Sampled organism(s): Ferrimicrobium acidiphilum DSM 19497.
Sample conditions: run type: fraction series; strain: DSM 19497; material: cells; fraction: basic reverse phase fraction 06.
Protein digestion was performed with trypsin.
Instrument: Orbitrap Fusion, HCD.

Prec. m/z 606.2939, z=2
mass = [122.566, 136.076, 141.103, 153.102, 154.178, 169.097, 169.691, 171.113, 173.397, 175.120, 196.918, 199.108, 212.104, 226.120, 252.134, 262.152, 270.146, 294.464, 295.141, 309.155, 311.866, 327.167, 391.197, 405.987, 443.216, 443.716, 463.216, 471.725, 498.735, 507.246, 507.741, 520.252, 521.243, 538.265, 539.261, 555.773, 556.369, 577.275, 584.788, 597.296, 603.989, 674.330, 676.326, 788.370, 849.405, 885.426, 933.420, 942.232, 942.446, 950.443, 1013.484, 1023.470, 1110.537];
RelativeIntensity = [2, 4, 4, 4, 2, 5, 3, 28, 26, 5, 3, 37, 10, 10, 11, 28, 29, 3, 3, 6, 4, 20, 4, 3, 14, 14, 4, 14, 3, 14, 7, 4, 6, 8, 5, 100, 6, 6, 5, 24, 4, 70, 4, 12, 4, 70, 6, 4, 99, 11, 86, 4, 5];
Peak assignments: 175.120 [y1+], 262.152 [y2+], 391.197 [y3+], 577.275 [y4+], 674.330 [y5+], 788.370 [y6+], 885.426 [y7+], 443.216 [y7++], 942.446 [y8+], 471.725 [y8++], 1013.484 [y9+], 507.246 [y9++], 1110.537 [y10+], 555.773 [y10++], 199.108 [b2+], 270.146 [b3+], 327.167 [b4+], 538.265 [b6+], 950.443 [b9+], 463.216 [y8-NH3++], 498.735 [y9-NH3++], 252.134 [b3-H2O+], 309.155 [b4-H2O+], 520.252 [b6-H2O+], 933.420 [b9-NH3+], 171.113 [a2+], 597.296 [precursor-H2O++], 141.103 [int(PA-CO)], 169.097 [int(PA)], 212.104 [int(PN)], 226.120 [int(PAG)], 443.716 [y7++ M+1]
Ranked matches:
1. TPAGPNPWESR [near certain]
Chemical formula: C53H78N16O17 | Calculated mass: 1210.5731 Da | Explained intensity: 88% | Bonds covered: 10 of 10 | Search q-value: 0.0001 | Protein: Cytochrome c oxidase subunit 1 (ctaD2, A0A0D8FS82) | Location: 585-595 | Organism: Ferrimicrobium acidiphilum | Order not fixed by the main ion series: none